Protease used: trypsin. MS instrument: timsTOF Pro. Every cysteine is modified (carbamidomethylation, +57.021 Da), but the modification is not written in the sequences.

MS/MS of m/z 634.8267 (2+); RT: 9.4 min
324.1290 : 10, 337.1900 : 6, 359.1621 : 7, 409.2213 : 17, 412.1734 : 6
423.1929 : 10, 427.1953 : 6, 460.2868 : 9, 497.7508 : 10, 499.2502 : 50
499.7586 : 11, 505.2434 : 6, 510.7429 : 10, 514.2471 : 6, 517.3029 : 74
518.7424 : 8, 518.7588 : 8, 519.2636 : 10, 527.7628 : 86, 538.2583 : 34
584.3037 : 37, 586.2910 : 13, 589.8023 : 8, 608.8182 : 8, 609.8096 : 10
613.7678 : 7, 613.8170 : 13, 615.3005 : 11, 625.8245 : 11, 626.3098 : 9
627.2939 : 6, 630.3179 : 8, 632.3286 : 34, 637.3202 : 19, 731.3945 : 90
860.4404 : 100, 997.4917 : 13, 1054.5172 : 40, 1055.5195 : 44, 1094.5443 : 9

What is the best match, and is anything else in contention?
TIGHEVDGSVVR - 99%

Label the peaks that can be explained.
460.29: y4, 517.30: y5, 632.33: y6, 731.39: y7, 860.44: y8, 997.49: y9, 499.25: y9²⁺, 1054.52: y10, 527.76: y10²⁺, 584.30: y11²⁺, 409.22: b4, 538.26: b5, 637.32: b6, 1094.54: b11, 615.30: y6-NH3, 518.76: y10-H2O²⁺, 625.82: precursor-H2O²⁺, 626.31: precursor-NH3²⁺, 324.13: internal GHE, 423.19: internal GHEV, 519.26: y10-H2O²⁺ isotope, 1055.52: y10 isotope